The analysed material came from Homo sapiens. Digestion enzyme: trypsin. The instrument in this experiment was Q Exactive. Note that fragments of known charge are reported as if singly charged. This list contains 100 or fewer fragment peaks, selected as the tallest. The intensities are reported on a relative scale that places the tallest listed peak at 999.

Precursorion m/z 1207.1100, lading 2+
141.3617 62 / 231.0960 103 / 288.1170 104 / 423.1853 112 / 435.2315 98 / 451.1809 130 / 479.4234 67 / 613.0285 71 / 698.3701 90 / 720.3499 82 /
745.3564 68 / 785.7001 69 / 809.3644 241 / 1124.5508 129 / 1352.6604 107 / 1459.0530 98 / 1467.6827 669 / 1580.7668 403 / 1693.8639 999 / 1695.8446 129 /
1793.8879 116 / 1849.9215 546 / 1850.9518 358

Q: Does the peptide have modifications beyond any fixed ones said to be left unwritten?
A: No, nothing to report.

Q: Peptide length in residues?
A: Residue count: 22.

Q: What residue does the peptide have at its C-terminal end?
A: R = arginine.

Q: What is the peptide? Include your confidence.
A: TEGYIGVLIDDLTTLGTSEPYR - 99%

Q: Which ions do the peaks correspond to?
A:
y15: 1693.8639
y13: 1467.6827
b18: 1849.9215
y14: 1580.7668
b4: 451.1809
y10: 1124.5508
a4: 423.1853
y12: 1352.6604
b3: 288.1170
b2: 231.0960
y3: 435.2315
b7: 720.3499

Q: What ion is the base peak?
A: Peak m/z 1693.8639 -> y15: the last 15 residues (LIDDLTTLGTSEPYR), charge 1+.

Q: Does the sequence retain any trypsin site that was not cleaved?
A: Count: 0.